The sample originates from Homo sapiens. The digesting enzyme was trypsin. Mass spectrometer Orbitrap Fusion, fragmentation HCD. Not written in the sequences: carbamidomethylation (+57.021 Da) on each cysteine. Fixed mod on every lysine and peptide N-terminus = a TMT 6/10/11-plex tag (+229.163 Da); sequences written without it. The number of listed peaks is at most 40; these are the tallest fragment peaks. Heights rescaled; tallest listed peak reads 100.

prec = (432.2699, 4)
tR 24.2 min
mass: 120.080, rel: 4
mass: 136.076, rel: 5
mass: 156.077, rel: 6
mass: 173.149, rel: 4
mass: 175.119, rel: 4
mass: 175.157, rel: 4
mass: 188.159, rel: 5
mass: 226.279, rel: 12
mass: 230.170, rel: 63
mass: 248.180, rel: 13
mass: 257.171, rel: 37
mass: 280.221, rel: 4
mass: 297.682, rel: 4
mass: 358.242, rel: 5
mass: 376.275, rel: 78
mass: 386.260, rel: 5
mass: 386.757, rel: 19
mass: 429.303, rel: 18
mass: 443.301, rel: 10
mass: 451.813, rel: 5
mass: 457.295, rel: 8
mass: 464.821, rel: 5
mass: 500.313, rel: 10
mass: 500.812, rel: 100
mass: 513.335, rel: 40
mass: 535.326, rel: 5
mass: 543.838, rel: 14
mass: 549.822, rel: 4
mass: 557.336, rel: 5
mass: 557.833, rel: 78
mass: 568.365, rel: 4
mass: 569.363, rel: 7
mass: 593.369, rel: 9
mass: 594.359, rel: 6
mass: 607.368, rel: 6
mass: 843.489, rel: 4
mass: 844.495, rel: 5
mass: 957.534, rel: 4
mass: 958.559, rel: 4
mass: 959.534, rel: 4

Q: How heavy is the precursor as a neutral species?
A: The expression (m/z − 1.00728) × 4 evaluates to 1725.050 Da.

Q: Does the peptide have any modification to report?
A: No reportable modification.

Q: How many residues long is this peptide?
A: The peptide has 9 residues.

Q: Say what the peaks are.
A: 376.28: y1 +K, 513.34: y2 +H, 257.17: y2^2, 358.24: b2^2 +KQ, 386.76: b3^2 +G, 443.30: b4^2 +L, 500.81: b5^2 +D, 557.83: b6^2 +N, 607.37: b7^2 +V, 230.17: tag ion

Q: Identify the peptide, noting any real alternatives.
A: KQGLDNVHK
Confidence: near certain, 99%
Alternatives: none close

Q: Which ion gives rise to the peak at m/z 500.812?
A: m/z 500.812 is due to b5^2, that is, the first 5 residues (KQGLD), charge 2+.

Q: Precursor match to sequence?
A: Theory gives m/z 432.2699; the error is then -0.1 ppm.

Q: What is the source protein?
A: Kinesin light chain 1 (KLC1, Q07866), residues 495 to 503.

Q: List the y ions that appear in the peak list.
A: y1 and y2.